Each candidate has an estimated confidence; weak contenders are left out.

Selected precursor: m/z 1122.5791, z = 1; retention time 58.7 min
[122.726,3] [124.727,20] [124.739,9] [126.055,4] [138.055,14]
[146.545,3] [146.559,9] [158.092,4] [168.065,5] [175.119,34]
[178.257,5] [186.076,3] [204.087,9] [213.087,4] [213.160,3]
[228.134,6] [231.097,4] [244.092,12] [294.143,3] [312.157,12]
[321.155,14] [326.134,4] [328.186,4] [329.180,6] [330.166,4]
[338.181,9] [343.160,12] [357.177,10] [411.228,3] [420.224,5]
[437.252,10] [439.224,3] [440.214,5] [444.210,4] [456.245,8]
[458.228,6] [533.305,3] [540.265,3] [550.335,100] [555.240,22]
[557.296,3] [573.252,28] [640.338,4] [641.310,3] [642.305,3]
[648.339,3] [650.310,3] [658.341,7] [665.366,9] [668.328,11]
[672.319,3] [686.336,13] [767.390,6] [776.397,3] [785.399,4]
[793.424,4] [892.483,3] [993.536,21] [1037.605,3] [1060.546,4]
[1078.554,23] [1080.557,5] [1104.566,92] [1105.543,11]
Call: ETVQDIVYR (almost certain)
PTMs: none; Share of listed intensity explained: 71%; Bonds covered: 8 of 8; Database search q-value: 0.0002; Protein: Mediator of RNA polymerase II transcription subunit 30 (MED30, Q96HR3); Residues: 39-47; Observed mass: 1121.572 Da; Residues the ladder does not order: none
Peak labels:
[122.726,3][unassigned] [124.727,20][unassigned] [124.739,9][unassigned] [126.055,4][unassigned] [138.055,14][unassigned]
[146.545,3][unassigned] [146.559,9][unassigned] [158.092,4][unassigned] [168.065,5][unassigned] [175.119,34][y_1]
[178.257,5][unassigned] [186.076,3][unassigned] [204.087,9][unassigned] [213.087,4][unassigned] [213.160,3][int(IV)]
[228.134,6][int(VQ)] [231.097,4][b_2] [244.092,12][int(QD)] [294.143,3][unassigned] [312.157,12][unassigned]
[321.155,14][unassigned] [326.134,4][unassigned] [328.186,4][int(DIV)] [329.180,6][int(TVQ)] [330.166,4][b_3]
[338.181,9][y_2] [343.160,12][int(VQD)] [357.177,10][int(QDI)] [411.228,3][unassigned] [420.224,5][unassigned]
[437.252,10][y_3] [439.224,3][unassigned] [440.214,5][b_4-H2O] [444.210,4][int(TVQD)] [456.245,8][int(VQDI)]
[458.228,6][b_4] [533.305,3][y_4-NH3] [540.265,3][unassigned] [550.335,100][y_4] [555.240,22][b_5-H2O]
[557.296,3][unassigned] [573.252,28][b_5] [640.338,4][unassigned] [641.310,3][unassigned] [642.305,3][unassigned]
[648.339,3][y_5-NH3] [650.310,3][unassigned] [658.341,7][a_6] [665.366,9][y_5] [668.328,11][b_6-H2O]
[672.319,3][unassigned] [686.336,13][b_6] [767.390,6][b_7-H2O] [776.397,3][y_6-NH3] [785.399,4][b_7]
[793.424,4][y_6] [892.483,3][y_7] [993.536,21][y_8] [1037.605,3][unassigned] [1060.546,4][unassigned]
[1078.554,23][unassigned] [1080.557,5][unassigned] [1104.566,92][prec-H2O] [1105.543,11][prec-NH3]

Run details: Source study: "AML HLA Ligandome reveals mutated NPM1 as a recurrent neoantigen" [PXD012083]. This sample is of Homo sapiens origin. Sample details: clinical group: acute myeloid leukemia; extract: HLA-bound peptides (immunoprecipitation). Digestion enzyme: none used. MS2 fragmentation method: HCD.